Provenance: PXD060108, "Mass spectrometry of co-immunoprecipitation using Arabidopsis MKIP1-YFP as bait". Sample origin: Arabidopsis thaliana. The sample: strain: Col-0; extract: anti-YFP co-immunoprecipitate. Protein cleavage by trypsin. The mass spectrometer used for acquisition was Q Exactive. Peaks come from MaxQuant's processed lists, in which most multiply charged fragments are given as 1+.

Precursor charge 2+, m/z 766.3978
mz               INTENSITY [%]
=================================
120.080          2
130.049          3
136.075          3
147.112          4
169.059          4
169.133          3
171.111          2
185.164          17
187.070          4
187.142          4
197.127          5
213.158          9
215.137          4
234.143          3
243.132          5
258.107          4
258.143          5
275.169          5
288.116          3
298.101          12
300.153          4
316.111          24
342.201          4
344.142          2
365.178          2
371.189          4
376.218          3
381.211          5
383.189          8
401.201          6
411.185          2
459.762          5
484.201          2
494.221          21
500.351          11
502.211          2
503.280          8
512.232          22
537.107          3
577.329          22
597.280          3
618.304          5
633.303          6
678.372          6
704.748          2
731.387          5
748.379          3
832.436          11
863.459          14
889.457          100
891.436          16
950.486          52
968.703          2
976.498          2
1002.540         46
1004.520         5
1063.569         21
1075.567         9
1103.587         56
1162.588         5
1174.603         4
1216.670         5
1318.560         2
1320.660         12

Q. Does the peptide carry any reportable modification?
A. No, none to report.

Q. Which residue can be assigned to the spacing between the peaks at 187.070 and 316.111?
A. Subtraction gives 129.041, which matches the residue mass of glutamate (E) (129.043).

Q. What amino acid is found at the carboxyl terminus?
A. Lysine, written K.

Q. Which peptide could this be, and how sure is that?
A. EGELTIGTIDDIQK (99%)

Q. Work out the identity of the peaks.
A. 147.112 -> y1, 169.059 -> b2-H2O, 171.111 -> internal IG, 187.070 -> b2, 187.142 -> internal LT-CO, 197.127 -> internal LT-H2O, 215.137 -> internal LT, 243.132 -> internal EL, 258.143 -> y2-NH3, 275.169 -> y2, 288.116 -> a3, 298.101 -> b3-H2O, 300.153 -> internal GEL, 316.111 -> b3, 344.142 -> internal IDD, 401.201 -> internal GELT, 411.185 -> b4-H2O, 503.280 -> y4, 512.232 -> b5-H2O, 618.304 -> y5, 731.387 -> y6, 832.436 -> y7, 889.457 -> y8, 1002.540 -> y9, 1103.587 -> y10, 1216.670 -> y11

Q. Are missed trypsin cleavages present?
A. No.